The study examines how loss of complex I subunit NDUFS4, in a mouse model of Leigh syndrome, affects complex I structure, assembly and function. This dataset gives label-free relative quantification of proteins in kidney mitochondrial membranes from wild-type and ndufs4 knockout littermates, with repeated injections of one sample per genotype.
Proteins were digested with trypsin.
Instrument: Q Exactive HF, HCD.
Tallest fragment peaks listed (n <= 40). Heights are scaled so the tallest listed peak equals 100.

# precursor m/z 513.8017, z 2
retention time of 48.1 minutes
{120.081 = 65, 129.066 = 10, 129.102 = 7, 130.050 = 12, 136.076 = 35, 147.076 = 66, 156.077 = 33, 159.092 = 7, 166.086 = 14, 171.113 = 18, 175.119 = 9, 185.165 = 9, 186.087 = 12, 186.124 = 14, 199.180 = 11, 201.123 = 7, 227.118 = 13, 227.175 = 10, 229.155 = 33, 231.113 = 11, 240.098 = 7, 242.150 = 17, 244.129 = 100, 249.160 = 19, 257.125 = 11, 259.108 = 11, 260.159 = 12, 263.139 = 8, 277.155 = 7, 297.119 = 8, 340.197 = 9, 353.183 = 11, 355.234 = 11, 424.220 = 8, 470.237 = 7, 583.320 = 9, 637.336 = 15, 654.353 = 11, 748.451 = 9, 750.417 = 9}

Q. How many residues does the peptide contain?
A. Residues: 10.

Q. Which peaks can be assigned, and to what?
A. 147.08 (y2 +GA), 260.16 (y3 +L), 470.24 (b4), 583.32 (b5 +L), 654.35 (b6 +A), 129.07 (y2-18), 242.15 (y3-18), 355.23 (y4-18), 637.34 (b6-17), 750.42 (b7-17), 186.12 (a2)

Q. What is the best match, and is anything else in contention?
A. NVQQLAILGA, very high

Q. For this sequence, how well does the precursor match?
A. theoretical_mz=513.8007; error=+1.9 ppm.

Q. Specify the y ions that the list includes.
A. y2 and y3.

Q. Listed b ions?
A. b4, b5 and b6.

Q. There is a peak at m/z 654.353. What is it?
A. The identity of the m/z 654.353 peak is b6: the first 6 residues (NVQQLA), charge 1+.